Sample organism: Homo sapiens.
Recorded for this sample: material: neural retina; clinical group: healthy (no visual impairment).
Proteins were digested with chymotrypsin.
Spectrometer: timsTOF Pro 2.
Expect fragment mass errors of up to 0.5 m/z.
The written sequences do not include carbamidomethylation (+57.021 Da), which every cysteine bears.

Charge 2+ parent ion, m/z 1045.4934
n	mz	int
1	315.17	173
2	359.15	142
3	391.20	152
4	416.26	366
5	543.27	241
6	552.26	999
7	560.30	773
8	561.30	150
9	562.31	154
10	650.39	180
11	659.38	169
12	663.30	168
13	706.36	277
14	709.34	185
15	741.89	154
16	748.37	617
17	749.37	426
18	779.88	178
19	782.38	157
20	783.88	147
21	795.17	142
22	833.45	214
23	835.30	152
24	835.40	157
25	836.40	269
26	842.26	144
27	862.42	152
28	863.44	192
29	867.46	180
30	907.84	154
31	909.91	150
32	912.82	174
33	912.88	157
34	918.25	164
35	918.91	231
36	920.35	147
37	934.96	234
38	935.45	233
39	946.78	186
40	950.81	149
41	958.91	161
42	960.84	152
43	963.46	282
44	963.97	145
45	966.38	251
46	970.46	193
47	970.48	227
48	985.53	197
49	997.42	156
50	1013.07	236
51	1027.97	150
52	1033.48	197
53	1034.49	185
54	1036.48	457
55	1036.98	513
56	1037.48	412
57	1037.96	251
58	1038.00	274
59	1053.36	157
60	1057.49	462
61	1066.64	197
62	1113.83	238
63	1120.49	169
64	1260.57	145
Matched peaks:
ion	m/z
y5	552.26
y7 +PV	748.37
y8 +S	835.40
y10 +PT	1033.48
y11 +S	1120.49
b4	416.26
b6 +GS	560.30
b10	970.48
b11 +S	1057.49
b6-NH3	543.27
p-H2O²⁺	1036.98
b6 M+1	561.30
Interpretation: RTSAGSPANQSPTSPVSNQGF - 90%
Mods: none | Precursor error: -4.9 ppm | Intensity explained: 32% | Backbone bonds with an ion: 7 of 20 | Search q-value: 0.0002 | Protein: CREB-regulated transcription coactivator 1 (CRTC1, Q6UUV9) | Observed mass: 2088.972 Da | Order not shown by the fragments: R1-A4, G5-S6, P7-Q10, P12-T13, P15-V16, S17-F21